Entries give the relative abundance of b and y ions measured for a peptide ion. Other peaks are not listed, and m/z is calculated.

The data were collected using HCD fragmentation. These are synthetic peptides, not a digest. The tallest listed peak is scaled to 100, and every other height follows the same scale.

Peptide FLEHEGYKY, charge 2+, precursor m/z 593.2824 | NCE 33
x=182.081 y=72.5 = y1
x=261.160 y=53.1 = b2
x=310.176 y=50.0 = y2
x=398.685 y=25.5 = y6^2
x=463.206 y=15.3 = y7^2
x=473.239 y=3.1 = y3
x=519.748 y=27.5 = y8^2
x=527.261 y=29.6 = b4
x=530.261 y=29.6 = y4
x=656.304 y=42.8 = b5
x=659.304 y=36.7 = y5
x=713.325 y=59.2 = b6
x=796.362 y=70.4 = y6
x=876.389 y=100.0 = b7
x=925.405 y=80.6 = y7
x=1004.484 y=10.2 = b8
x=1038.489 y=22.4 = y8

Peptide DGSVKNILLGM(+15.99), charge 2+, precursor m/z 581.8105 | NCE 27
x=166.053 y=40.0 = y1
x=223.075 y=100.0 = y2
x=260.088 y=2.0 = b3
x=336.159 y=35.0 = y3
x=359.156 y=2.0 = b4
x=414.235 y=2.0 = b8^2
x=449.243 y=8.0 = y4
x=470.777 y=1.0 = b9^2
x=487.251 y=4.0 = b5
x=499.287 y=2.0 = b10^2
x=601.294 y=4.0 = b6
x=714.378 y=19.0 = b7
x=804.465 y=8.0 = y7
x=827.462 y=38.0 = b8
x=903.533 y=2.0 = y8
x=940.546 y=49.0 = b9
x=997.568 y=14.0 = b10

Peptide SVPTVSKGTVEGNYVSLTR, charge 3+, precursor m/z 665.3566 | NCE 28
x=175.119 y=5.1 = y1
x=187.108 y=16.9 = b2
x=276.167 y=1.7 = y2
x=385.208 y=1.7 = b4
x=389.251 y=5.1 = y3
x=476.283 y=47.5 = y4
x=575.351 y=42.4 = y5
x=712.381 y=6.8 = y13^2
x=738.414 y=15.3 = y6
x=755.897 y=15.3 = y14^2
x=805.431 y=28.8 = y15^2
x=852.457 y=8.5 = y7
x=855.955 y=28.8 = y16^2
x=904.481 y=100.0 = y17^2
x=909.479 y=20.3 = y8
x=910.475 y=6.8 = b18^2
x=1038.521 y=8.5 = y9
x=1137.590 y=1.7 = y10
x=1295.659 y=10.2 = y12

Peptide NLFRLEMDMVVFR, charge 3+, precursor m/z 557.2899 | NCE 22
x=175.119 y=2.0 = y1
x=228.134 y=15.0 = b2
x=260.666 y=3.0 = y4^2
x=322.187 y=7.0 = y2
x=326.186 y=4.0 = y5^2
x=387.219 y=4.0 = b6^2
x=421.256 y=37.0 = y3
x=449.220 y=3.0 = y7^2
x=510.253 y=11.0 = b8^2
x=520.324 y=25.0 = y4
x=575.773 y=5.0 = b9^2
x=625.307 y=3.0 = b10^2
x=648.334 y=6.0 = y10^2
x=651.365 y=11.0 = y5
x=721.868 y=100.0 = y11^2
x=766.392 y=12.0 = y6
x=773.430 y=9.0 = b6
x=778.410 y=6.0 = y12^2
x=897.432 y=6.0 = y7
x=904.471 y=2.0 = b7
x=1019.498 y=13.0 = b8
x=1150.538 y=8.0 = b9